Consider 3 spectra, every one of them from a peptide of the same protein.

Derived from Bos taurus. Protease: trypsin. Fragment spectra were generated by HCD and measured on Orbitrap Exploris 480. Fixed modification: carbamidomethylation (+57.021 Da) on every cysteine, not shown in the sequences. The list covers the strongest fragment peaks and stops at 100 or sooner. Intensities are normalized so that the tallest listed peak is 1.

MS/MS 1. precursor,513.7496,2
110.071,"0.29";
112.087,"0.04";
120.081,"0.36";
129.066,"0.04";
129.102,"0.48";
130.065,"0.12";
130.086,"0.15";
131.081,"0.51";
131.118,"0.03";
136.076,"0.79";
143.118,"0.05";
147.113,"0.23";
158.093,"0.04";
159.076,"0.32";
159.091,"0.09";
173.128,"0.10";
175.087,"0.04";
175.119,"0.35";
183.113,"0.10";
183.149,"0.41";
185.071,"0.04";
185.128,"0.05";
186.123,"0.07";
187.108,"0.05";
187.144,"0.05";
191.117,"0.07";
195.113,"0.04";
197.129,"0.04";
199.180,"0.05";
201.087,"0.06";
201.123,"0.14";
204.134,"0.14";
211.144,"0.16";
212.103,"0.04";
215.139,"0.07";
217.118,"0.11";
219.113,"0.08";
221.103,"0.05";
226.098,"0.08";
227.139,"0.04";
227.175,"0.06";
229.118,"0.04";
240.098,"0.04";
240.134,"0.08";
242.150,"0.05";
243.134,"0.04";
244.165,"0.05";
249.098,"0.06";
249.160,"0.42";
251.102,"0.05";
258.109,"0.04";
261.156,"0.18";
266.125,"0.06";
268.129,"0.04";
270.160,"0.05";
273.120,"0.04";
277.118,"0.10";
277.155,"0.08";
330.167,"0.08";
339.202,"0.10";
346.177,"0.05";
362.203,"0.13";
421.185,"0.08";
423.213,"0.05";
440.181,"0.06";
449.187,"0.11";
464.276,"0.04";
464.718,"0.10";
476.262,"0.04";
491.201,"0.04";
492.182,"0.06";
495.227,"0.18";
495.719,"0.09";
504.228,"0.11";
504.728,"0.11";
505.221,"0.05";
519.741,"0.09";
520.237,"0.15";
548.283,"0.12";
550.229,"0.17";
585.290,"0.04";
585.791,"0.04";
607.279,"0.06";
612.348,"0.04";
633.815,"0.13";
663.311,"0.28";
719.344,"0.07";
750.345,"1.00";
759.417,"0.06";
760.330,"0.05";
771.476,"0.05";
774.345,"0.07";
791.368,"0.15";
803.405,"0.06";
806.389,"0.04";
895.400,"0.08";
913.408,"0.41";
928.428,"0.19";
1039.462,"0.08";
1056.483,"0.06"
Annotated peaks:
  175.119 y1 +R
  421.185 y3 +MD
  550.229 y4 +E
  663.311 y5 +L
  750.345 y6 +S
  913.408 y7 +Y
  277.155 b2 +IY
  158.093 y1-NH3
  273.120 y2-NH3
  895.400 y7-H2O
  346.177 b3-H2O
  719.344 b6-H2O
  249.160 a2
  330.167 int(SLE)
  112.087 imm R-NH3
  136.076 imm Y
Plausible peptides:
  IYSLEMDR, 0.99

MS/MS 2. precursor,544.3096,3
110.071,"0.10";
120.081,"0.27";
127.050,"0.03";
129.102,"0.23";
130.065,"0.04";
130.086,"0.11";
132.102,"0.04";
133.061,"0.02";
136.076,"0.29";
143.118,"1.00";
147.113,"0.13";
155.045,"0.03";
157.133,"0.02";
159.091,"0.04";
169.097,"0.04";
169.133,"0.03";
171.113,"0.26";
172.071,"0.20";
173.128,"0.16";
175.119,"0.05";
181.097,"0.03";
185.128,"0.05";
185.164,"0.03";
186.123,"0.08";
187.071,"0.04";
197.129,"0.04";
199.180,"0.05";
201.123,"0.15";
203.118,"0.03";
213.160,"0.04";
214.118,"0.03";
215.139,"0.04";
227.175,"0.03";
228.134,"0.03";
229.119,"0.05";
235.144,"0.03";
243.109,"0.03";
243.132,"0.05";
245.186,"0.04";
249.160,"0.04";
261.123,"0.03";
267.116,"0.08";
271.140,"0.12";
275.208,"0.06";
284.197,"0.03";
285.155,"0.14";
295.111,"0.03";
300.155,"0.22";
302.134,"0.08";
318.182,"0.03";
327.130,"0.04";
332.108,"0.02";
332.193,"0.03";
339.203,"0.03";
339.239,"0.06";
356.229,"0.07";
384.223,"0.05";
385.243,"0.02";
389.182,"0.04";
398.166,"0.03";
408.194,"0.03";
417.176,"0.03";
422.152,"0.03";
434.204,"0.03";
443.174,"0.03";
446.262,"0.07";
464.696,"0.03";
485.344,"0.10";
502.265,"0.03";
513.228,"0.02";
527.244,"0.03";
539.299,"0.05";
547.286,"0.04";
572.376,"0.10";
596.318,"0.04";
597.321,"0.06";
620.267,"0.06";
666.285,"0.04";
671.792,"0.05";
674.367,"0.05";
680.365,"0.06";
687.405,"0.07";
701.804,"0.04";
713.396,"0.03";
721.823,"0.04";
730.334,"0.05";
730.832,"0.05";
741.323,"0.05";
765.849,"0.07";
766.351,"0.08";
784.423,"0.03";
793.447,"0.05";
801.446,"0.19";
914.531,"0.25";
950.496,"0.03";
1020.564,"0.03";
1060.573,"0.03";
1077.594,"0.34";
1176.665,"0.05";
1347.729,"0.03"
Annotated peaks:
  147.113 y1 +K
  275.208 y2 +K
  485.344 y4 +PL
  572.376 y5 +S
  687.405 y6 +D
  801.446 y7 +N
  914.531 y8 +L
  1077.594 y9 +Y
  539.299 y9++
  1176.665 y10 +V
  1347.729 y12 +GN
  674.367 y12++
  171.113 b2 +GI
  284.197 b3 +I
  129.102 y1-H2O
  130.086 y1-NH3
  784.423 y7-NH3
  1060.573 y9-NH3
  143.118 a2
  172.071 int(GN)
  186.123 int(NV-CO)
  199.180 int(II-CO)
  214.118 int(NV)
  227.175 int(II)
  228.134 int(LN)
  271.140 int(GNV)
  285.155 int(IGN)
  339.239 int(PLK)
  384.223 int(IGNV)
  434.204 int(GNVY)
  136.076 imm Y
Plausible peptides:
  GIIGNVYLNDSPLKK, 0.99

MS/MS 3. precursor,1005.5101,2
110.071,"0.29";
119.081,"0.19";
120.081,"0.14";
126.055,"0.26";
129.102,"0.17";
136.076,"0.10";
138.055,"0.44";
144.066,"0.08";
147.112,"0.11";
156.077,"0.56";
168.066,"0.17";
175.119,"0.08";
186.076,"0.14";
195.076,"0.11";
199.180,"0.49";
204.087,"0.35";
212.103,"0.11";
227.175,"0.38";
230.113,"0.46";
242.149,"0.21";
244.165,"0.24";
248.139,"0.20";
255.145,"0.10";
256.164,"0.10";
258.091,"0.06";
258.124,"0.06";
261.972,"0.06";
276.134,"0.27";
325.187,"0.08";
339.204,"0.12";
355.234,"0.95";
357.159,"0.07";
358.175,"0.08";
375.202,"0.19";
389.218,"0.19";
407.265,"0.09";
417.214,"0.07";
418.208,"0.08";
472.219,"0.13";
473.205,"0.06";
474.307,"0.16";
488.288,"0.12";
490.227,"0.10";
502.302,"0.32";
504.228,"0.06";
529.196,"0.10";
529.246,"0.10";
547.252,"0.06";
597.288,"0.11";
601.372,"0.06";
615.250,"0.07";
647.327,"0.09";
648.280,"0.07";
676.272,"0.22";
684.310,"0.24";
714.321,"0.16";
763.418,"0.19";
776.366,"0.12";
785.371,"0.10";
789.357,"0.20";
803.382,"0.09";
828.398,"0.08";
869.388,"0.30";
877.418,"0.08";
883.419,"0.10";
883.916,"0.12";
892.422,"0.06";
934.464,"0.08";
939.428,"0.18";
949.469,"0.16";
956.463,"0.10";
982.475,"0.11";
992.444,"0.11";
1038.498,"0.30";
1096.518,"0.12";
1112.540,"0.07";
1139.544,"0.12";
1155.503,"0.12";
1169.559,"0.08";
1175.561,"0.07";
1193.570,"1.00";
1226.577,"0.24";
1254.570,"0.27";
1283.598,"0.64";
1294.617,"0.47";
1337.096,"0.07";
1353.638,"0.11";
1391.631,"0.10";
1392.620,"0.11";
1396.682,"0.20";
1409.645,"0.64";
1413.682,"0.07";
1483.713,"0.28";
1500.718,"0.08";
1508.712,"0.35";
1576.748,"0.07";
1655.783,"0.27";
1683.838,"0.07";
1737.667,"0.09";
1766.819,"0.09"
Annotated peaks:
  156.077 y1 +H
  255.145 y2 +V
  418.208 y3 +Y
  547.252 y4 +E
  684.310 y5 +H
  869.388 y7 +GQ
  982.475 y8 +L
  1096.518 y9 +N
  1193.570 y10 +P
  597.288 y10++
  1294.617 y11 +T
  1409.645 y12 +D
  1508.712 y13 +V
  1655.783 y14 +F
  828.398 y14++
  892.422 y15++ +Q
  227.175 b2 +II
  355.234 b3 +Q
  502.302 b4 +F
  601.372 b5 +V
  1175.561 y10-H2O
  1391.631 y12-H2O
  1392.620 y12-NH3
  1766.819 y15-NH3
  883.419 y15-H2O++
  883.916 y15-NH3++
  199.180 a2
  474.307 a4
  212.103 int(PN)
  242.149 int(IQ)
  248.139 int(QF-CO)
  276.134 int(QF)
  325.187 int(PNL)
  375.202 int(QFV)
  389.218 int(IQF)
  488.288 int(IQFV)
  490.227 int(QFVD)
  647.327 int(PNLGQH)
  110.071 imm H
  120.081 imm F
  136.076 imm Y
Plausible peptides:
  IIQFVDTPNLGQHEYVH, 0.99

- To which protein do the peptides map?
  Beta-galactosidase (GLB1L2, A0ABI0P643).

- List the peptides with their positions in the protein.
  GIIGNVYLNDSPLKK (518-532), IYSLEMDR (535-542), IIQFVDTPNLGQHEYVH (635-651).

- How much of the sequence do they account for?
  In residues: 40 of 651, or 6%.